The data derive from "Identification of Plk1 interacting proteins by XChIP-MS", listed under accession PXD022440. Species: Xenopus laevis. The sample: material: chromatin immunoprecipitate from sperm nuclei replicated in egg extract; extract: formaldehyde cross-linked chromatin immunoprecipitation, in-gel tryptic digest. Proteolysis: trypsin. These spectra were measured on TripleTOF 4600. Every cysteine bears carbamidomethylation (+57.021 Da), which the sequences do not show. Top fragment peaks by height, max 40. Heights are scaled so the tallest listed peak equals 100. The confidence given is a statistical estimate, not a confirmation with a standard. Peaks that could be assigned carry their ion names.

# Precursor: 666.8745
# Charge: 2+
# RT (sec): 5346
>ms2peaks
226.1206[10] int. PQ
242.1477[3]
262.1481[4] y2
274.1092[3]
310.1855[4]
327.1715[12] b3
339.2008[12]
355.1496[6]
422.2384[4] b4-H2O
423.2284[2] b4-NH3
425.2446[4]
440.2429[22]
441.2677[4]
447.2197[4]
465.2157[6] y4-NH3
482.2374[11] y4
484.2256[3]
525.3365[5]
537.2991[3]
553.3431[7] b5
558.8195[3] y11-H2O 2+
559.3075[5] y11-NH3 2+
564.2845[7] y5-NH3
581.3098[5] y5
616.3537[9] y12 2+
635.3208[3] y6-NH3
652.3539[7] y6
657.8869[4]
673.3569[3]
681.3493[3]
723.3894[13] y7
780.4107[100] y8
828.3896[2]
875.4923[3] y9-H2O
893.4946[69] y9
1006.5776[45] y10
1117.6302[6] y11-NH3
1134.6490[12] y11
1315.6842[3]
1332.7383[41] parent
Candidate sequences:
1. TPQLIGAAVGYSR	0.99
PTMs: none | Molecular formula: C59H97N17O18 | Calculated monoisotopic mass: 1331.7197 Da | Cleavages seen: 10 of 12 | Protein match: ATP synthase subunit g (LOC108697599, A0A8J0TEH7) | Protein positions: 16-28 | Taxon: Xenopus laevis